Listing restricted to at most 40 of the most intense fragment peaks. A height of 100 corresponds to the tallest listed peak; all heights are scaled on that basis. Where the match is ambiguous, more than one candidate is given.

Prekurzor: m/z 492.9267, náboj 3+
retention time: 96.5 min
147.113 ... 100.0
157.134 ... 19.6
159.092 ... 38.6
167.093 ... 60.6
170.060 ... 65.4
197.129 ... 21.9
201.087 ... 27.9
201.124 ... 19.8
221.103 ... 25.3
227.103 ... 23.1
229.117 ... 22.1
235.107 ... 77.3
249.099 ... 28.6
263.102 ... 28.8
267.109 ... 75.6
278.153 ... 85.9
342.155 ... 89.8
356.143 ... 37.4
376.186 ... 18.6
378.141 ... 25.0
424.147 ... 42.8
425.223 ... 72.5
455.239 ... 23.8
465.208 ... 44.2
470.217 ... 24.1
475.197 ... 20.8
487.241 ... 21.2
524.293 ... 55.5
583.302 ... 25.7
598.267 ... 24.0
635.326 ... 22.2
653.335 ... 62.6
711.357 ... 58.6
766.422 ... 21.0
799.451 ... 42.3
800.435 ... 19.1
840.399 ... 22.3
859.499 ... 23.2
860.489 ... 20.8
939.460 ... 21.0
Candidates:
1. IFH(cam)QQLEVFMK (0.40)
2. (cam)-IFHQQLEVFMK (0.30)
Localization is not certain.
Observed mass: 1475.758 Da
Matched peaks for the leading candidate: 147.113: y1, 278.153: y2, 425.223: y3, 524.293: y4, 653.335: y5, 766.422: y6, 455.239: b3, 583.302: b4, 711.357: b5, 635.326: y5-18, 376.186: int. EVF, 470.217: int. FH(cam)Q

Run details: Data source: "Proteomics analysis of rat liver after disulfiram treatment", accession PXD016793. Organism of origin: Rattus norvegicus. Sample conditions: strain: Sprague-Dawley; material: liver; treatment: disulfiram; dose: 100 mg/kg body weight; medium: standard diet; time: 12 weeks. Digestion was done with trypsin. Acquisition: HCD on Q Exactive.